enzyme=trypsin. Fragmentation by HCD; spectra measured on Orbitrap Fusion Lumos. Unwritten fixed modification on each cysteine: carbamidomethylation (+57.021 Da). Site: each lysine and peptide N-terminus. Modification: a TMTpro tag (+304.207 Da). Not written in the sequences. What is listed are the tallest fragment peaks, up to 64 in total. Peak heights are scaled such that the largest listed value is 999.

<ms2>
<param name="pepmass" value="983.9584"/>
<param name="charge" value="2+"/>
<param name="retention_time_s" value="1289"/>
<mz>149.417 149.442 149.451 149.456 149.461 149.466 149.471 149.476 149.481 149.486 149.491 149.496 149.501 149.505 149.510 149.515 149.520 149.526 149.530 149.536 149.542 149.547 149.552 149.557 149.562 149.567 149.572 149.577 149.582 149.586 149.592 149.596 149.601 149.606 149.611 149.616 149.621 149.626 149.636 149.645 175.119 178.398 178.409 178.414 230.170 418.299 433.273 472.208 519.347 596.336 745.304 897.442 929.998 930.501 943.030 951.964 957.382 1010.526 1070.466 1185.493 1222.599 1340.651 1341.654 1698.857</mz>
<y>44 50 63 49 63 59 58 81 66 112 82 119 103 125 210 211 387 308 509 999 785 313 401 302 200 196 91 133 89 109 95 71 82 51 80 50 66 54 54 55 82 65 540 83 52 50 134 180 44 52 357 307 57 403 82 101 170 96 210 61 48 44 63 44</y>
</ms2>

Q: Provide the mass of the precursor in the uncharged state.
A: 1965.902 Da, obtained as 2 × (m/z − 1.00728).

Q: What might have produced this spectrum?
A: {"QYWDIPDGTDCHR": "99%"}

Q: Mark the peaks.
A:
mz,ion
175.119,y1+
433.273,b1+
472.208,y3+
596.336,b2+
745.304,y6+
897.442,b4+
957.382,y8+
1010.526,b5+
1070.466,y9+
1185.493,y10+
1222.599,b7+

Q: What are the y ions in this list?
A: y1, y3, y6, y8, y9 and y10.

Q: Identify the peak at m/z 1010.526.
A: m/z: 1010.526 | Ion: b5+ | Description: the first 5 residues (QYWDI), charge 1+

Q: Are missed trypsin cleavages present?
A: None were missed.

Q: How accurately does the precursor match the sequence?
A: Theory gives m/z 983.9555; the error is then +3.0 ppm.